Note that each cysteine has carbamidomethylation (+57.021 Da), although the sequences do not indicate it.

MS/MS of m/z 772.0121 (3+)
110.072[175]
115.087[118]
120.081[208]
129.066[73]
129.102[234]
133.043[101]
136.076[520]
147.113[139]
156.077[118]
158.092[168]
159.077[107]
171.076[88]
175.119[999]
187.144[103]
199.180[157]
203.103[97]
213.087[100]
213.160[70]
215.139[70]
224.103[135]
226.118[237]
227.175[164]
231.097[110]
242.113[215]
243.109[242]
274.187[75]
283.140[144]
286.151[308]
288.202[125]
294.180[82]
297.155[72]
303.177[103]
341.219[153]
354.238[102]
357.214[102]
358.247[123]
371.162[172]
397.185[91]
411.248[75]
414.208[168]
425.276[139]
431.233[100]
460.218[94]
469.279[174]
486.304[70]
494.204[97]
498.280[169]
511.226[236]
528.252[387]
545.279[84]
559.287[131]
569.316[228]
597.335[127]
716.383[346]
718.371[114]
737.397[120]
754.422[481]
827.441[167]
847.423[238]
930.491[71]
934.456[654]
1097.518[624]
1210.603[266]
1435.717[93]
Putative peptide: ASTECGSEGPQLYSMFASHVR
Certainty: 99%
PTMs: only the fixed ones
Theoretical neutral mass: 2313.0154 Da
Precursor mass error: -0.4 ppm
Bond coverage: 12 of 20
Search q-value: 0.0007
Protein match: Squamous cell carcinoma antigen recognized by T-cells 3 isoform X1 (LOC118274645, A0A9R0DCK6)
Precursor neutral mass: 2313.014 Da
Matched peaks: 110.072 -> imm H; 120.081 -> imm F; 133.043 -> imm C(cam); 136.076 -> imm Y; 158.092 -> y1-17; 159.077 -> b2; 175.119 -> y1; 203.103 -> int TE-28; 213.087 -> int TE-18; 226.118 -> int PQ; 231.097 -> int TE; 242.113 -> b3-18; 274.187 -> y2; 283.140 -> int GPQ; 411.248 -> y3; 498.280 -> y4; 569.316 -> y5; 716.383 -> y6; 847.423 -> y7; 934.456 -> y8; 1097.518 -> y9; 1210.603 -> y10; 1435.717 -> y12

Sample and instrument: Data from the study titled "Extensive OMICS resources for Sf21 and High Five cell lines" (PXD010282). The study's record names Spodoptera frugiperda and Trichoplusia ni. Sample details: strain: Sf21; material: cells; extract: tryptic peptides, high pH reversed-phase prefractionated; method: MaxQuant Andromeda peak list, HCD FTMS. The proteins underwent trypsin digestion. The software merged each recognised isotope cluster into one peak at charge 1.